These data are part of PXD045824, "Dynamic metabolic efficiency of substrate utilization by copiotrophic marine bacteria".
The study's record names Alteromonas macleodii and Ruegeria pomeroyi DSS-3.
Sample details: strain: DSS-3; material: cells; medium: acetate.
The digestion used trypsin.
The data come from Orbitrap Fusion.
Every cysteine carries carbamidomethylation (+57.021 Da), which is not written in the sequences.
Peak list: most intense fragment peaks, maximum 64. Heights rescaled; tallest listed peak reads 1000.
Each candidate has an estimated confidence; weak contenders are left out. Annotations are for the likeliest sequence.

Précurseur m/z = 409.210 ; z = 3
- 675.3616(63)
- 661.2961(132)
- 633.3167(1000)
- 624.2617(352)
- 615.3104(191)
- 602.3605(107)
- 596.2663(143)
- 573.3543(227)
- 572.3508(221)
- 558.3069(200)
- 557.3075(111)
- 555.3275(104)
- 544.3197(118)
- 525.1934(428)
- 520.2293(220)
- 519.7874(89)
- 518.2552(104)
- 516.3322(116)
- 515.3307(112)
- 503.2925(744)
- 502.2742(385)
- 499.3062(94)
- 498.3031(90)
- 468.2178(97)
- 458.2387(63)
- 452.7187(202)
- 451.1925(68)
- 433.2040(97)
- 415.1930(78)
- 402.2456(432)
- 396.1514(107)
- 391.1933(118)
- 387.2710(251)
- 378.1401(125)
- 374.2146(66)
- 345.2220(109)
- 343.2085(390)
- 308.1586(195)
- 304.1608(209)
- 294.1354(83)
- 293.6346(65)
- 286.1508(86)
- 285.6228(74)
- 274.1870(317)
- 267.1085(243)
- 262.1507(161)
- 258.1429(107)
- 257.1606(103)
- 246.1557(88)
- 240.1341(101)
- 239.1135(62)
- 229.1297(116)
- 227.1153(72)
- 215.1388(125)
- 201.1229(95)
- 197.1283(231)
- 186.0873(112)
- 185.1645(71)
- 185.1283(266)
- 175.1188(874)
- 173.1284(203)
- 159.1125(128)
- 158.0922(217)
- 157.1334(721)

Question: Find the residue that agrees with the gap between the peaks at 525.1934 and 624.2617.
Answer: The step is 99.0683; valine (V) has residue mass 99.0684 and matches it.

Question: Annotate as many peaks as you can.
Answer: 158.0922 y1-NH3, 175.1188 y1, 229.1297 y2-NH3, 239.1135 a2, 240.1341 int(VTG-H2O), 246.1557 y2, 258.1429 int(VTG), 267.1085 b2, 345.2220 y3, 378.1401 b3-H2O, 396.1514 b3, 402.2456 y4, 503.2925 y5, 525.1934 b4, 596.2663 a5, 602.3605 y6, 624.2617 b5

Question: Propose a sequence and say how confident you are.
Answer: HEEEVVTGVAR
How sure: confident

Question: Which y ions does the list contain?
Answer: y1, y2, y3, y4, y5 and y6.

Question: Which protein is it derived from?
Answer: D-beta-hydroxybutyrate dehydrogenase (bdh-2, Q5LPM5, Ruegeria pomeroyi), residues 59 to 69.

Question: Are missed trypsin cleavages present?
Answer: The peptide contains none.

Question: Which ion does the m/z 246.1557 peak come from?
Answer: m/z 246.1557 is due to y2, that is, the last 2 residues (AR), charge 1+.